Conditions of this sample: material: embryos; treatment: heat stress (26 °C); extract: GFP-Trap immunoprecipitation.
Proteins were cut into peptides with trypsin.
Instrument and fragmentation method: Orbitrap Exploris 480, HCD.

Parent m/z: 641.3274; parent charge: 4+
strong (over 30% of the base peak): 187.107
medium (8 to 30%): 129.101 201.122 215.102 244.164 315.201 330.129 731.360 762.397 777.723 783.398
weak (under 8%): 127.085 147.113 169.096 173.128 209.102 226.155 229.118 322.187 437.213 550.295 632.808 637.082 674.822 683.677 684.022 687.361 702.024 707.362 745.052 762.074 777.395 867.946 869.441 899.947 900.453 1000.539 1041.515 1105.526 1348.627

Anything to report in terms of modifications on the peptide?
Yes. Modification(s): deamidation on N12 and oxidation on M17.

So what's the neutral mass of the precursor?
By the relation M = (m/z − 1.00728) × 4, M is 2561.280 Da.

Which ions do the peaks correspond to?
147.11 → y1 +K
244.16 → y2 +P
315.20 → y3 +A
1105.53 → y10
1348.63 → y12 +N(+0.98)K
674.82 → y12^2+
731.36 → y13^2+ +I
899.95 → y16^2+ +HTV
683.68 → y18^3+ +HI
707.36 → y19^3+ +A
745.05 → y20^3+ +L
783.40 → y21^3+ +D
215.10 → b2 +DV
330.13 → b3 +D
129.10 → y1-H2O
226.16 → y2-H2O
1041.52 → y10-CH4SO
867.95 → y16-CH4SO^2+
187.11 → a2
169.10 → internal-AP
173.13 → internal-TV-CO
201.12 → internal-TV
209.10 → internal-AH
229.12 → internal-DL
322.19 → internal-LAH
437.21 → internal-DLAH
900.45 → y16^2+ iso1

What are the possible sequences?
#1 DVDLAHIHTVIN(+0.98)KEGQM(+15.99)TIDAPK (95%)

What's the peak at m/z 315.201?
The m/z 315.201 peak is y3, meaning the last 3 residues (APK), charge 1+.

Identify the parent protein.
Stress-induced protein 1 (sip-1, Q20363), residues 104 to 126.